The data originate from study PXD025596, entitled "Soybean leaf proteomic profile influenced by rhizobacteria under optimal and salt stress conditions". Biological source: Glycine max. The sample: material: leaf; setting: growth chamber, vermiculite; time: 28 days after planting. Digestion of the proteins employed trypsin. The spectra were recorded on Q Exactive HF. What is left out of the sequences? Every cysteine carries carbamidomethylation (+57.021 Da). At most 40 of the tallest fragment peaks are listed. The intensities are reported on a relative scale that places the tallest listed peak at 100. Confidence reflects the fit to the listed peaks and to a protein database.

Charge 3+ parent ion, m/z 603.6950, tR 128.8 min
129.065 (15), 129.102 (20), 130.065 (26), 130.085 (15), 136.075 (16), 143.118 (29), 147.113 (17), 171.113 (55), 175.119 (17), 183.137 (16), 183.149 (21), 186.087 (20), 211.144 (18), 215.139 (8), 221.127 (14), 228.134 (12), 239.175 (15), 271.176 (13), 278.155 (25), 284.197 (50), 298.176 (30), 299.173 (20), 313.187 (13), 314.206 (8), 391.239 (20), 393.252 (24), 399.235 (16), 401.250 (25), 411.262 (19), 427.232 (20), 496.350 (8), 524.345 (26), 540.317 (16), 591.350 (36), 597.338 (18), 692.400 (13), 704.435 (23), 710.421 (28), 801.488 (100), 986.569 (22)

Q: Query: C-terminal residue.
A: That is lysine (K).

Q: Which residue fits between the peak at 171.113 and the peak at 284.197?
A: Gap: 113.084 | Match: leucine or isoleucine (L/I) | Residue mass: 113.084

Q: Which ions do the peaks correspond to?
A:
  147.113 y1
  278.155 y2
  391.239 y3
  591.350 y5
  704.435 y6
  801.488 y7
  401.250 y7 2+
  986.569 y9
  171.113 b2
  284.197 b3
  710.421 b9
  129.102 y1-H2O
  130.085 y1-NH3
  692.400 b9-H2O
  143.118 a2
  129.065 int. GA
  183.149 int. PL-CO
  186.087 int. GQ
  211.144 int. PL
  228.134 int. GGI
  298.176 int. PLS
  299.173 int. IGQ
  313.187 int. LGAA
  314.206 int. LSL
  411.262 int. PLSL
  524.345 int. PLSLL

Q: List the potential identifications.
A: VAILGAAGGIGQPLSLLMK
How sure: high

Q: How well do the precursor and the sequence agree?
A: Against the calculated m/z of 603.6937, the error is +2.1 ppm.

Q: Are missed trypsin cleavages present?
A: No missed cleavages.